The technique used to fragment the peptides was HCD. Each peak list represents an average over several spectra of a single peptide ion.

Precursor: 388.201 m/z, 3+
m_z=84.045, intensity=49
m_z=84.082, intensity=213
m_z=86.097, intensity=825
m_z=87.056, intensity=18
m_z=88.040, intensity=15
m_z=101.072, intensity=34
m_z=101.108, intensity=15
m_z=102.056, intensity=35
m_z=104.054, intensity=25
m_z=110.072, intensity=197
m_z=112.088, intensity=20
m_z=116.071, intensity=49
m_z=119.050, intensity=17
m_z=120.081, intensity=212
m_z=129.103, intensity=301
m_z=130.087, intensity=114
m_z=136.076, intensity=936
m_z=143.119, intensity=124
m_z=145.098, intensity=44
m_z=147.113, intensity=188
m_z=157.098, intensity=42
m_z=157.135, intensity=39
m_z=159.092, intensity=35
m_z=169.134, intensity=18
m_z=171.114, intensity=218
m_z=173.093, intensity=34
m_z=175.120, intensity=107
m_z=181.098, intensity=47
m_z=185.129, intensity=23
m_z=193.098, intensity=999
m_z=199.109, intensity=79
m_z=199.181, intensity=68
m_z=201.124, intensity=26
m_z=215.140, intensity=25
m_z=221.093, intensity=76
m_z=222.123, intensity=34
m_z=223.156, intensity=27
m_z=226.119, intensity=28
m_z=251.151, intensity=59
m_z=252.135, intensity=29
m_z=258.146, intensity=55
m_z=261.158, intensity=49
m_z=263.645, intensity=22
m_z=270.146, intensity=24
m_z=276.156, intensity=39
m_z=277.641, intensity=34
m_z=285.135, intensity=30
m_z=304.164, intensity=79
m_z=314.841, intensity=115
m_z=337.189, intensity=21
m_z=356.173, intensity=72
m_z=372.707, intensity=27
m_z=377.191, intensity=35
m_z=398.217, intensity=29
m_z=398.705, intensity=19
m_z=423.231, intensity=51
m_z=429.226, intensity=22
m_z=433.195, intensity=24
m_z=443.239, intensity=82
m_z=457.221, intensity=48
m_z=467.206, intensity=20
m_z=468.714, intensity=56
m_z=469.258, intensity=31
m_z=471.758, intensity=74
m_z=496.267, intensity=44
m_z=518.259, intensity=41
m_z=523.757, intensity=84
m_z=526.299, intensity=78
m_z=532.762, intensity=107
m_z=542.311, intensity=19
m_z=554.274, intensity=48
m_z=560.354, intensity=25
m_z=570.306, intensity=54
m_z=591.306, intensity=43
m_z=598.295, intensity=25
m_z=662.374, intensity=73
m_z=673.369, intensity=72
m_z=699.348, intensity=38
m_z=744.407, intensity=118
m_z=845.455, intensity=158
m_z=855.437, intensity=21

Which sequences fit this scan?
GYPTAFHLEK
Match confidence: 99%
Runners-up: none found

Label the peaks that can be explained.
147.113: y1, 276.156: y2, 526.299: y4, 673.369: y5, 337.189: y5 2+, 744.407: y6, 372.707: y6 2+, 845.455: y7, 423.231: y7 2+, 471.758: y8 2+, 314.841: y8 3+, 221.093: b2, 129.103: y1-H2O, 130.087: y1-NH3, 258.146: y2-H2O, 193.098: a2, 145.098: internal TA-CO, 171.114: internal PT-CO, 173.093: internal TA, 181.098: internal PT-H2O, 199.109: internal PT, 223.156: internal HL-CO, 251.151: internal HL, 252.135: internal PTA-H2O, 270.146: internal PTA, 285.135: internal FH, 356.173: internal AFH, 398.217: internal FHL, 457.221: internal TAFH, 469.258: internal AFHL, 554.274: internal PTAFH, 84.045: imm(E-H2O), 84.082: imm(K-NH3), 86.097: imm(L/I), 101.108: imm(K), 102.056: imm(E), 110.072: imm(H), 120.081: imm(F), 136.076: imm(Y)